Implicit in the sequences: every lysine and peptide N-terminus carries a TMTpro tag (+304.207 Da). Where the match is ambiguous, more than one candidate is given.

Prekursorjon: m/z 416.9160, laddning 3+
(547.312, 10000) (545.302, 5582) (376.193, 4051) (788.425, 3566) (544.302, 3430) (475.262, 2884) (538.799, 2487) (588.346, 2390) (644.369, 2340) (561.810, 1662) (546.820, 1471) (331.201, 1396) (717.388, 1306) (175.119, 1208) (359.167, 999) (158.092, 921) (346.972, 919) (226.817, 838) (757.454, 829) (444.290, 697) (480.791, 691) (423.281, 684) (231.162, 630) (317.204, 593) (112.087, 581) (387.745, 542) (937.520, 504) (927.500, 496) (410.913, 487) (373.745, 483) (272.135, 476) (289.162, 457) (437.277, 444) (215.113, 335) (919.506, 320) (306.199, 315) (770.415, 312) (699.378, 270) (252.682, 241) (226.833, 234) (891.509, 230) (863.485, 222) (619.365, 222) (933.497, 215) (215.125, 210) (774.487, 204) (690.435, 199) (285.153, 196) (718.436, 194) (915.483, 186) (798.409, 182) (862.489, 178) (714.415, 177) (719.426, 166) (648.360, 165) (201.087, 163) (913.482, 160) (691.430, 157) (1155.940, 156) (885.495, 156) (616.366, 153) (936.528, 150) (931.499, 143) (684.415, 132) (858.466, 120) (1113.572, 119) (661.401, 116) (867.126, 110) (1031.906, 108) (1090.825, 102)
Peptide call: RAELVSGGR - very strong, 99%
Modifications: only the fixed ones
Elemental formula: C46[13C]7H94N16[15N]2O16
Precursor error: -0.7 ppm
Bonds covered: 7 of 8
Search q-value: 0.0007
Neutral mass: 1247.726 Da
Ion assignments: y1 175.119, y3 289.162, y4 376.193, y5 475.262, y6 588.346, y7 717.388, y8 788.425, b1²⁺ 231.162, b3 661.401, b3²⁺ 331.201, b4²⁺ 387.745, b5²⁺ 437.277, b6²⁺ 480.791, y1-NH3 158.092, y2-NH3 215.113, y3-NH3 272.135, y4-NH3 359.167, y7-H2O 699.378, y8-H2O 770.415, b3-NH3 644.369, b4-NH3 757.454, precursor-H2O³⁺ 410.913, AE internal 201.087, imm(R-NH3) 112.087

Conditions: Proteins were subjected to digestion with trypsin. The experiment used Orbitrap Fusion Lumos as its mass spectrometer.